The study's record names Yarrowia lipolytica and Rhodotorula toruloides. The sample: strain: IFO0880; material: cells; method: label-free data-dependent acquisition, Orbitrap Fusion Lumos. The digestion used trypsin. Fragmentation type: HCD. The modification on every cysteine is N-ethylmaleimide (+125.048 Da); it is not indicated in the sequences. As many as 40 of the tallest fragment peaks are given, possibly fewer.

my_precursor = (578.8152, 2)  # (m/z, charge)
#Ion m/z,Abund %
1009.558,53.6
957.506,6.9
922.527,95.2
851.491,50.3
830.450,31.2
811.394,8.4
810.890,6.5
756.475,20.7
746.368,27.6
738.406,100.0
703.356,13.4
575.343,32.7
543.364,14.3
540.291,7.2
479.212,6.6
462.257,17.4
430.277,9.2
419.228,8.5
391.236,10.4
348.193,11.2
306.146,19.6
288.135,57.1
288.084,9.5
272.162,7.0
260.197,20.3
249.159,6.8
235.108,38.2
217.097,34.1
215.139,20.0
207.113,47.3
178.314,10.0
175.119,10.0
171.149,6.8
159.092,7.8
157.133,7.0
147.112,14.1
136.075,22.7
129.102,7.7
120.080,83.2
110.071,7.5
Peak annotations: 147.112 y1, 260.197 y2, 462.257 y4, 575.343 y5, 738.406 y6, 851.491 y7, 922.527 y8, 1009.558 y9, 235.108 b2, 306.146 b3, 419.228 b4, 129.102 y1-H2O, 217.097 b2-H2O, 288.135 b3-H2O, 207.113 a2, 391.236 a4, 272.162 internal SAL, 348.193 internal ALY, 479.212 internal YLSD, 120.080 immonium F, 136.075 immonium Y
Peptide: FSALYLSDIK
Chance of being right: 99%
Mods: none; Formula: C55H85N11O16; Monoisotopic mass: 1155.6176 Da; Error: -1.5 ppm; Matched intensity: 76%; Bonds covered: 8 of 9; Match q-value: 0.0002; From protein: BY PROTMAP: gi|472581341|gb|EMS19080.1| tubulin folding cofactor C [Rhodosporidium toruloides NP11] gi|647395474|emb|CDR36914.1| RHTO0S02e08460g1_1 [Rhodosporidium toruloides] (FGENESH: predicted gene_8.222, A0A0K3CMU9); Position in protein: 174-183; Species: Rhodotorula toruloides; Order not fixed by the main ion series: S7-D8